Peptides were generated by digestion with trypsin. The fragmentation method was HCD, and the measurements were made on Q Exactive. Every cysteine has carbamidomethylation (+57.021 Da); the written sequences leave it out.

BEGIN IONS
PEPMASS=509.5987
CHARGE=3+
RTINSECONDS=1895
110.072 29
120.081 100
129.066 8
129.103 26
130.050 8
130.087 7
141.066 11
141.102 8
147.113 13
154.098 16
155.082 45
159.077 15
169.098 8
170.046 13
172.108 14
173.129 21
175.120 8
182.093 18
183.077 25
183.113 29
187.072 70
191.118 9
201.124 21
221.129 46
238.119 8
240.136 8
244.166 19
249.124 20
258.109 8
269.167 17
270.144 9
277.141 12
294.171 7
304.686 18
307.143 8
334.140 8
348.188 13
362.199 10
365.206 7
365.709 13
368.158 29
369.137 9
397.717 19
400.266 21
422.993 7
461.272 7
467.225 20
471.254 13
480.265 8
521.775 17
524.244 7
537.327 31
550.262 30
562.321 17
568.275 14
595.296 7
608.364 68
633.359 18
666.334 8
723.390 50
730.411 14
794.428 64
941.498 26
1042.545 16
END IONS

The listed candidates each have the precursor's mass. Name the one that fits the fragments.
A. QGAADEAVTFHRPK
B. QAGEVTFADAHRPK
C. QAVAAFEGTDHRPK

B, that is, QAGEVTFADAHRPK.

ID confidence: 99%
Peak assignments: 110.072 is imm. H, 120.081 is imm. F, 129.066 is AG internal, 129.103 is y1-H2O+, 130.087 is y1-NH3+, 147.113 is y1+, 159.077 is GE-CO internal, 172.108 is a2+, 173.129 is VT-CO internal, 182.093 is b2-H2O+, 183.077 is b2-NH3+, 183.113 is VT-H2O internal, 187.072 is GE internal, 201.124 is VT internal, 221.129 is TF-CO internal, 244.166 is y2+, 249.124 is TF internal, 258.109 is AGE internal, 269.167 is y4++, 294.171 is HR internal, 304.686 is y5++, 334.140 is FAD internal, 362.199 is y6++, 365.206 is AHR internal, 368.158 is b4-H2O+, 369.137 is b4-NH3+, 397.717 is y7++, 400.266 is y3+, 467.225 is b5-H2O+, 471.254 is y8++, 521.775 is y9++, 537.327 is y4+, 568.275 is b6-H2O+, 608.364 is y5+, 723.390 is y6+, 794.428 is y7+, 941.498 is y8+, 1042.545 is y9+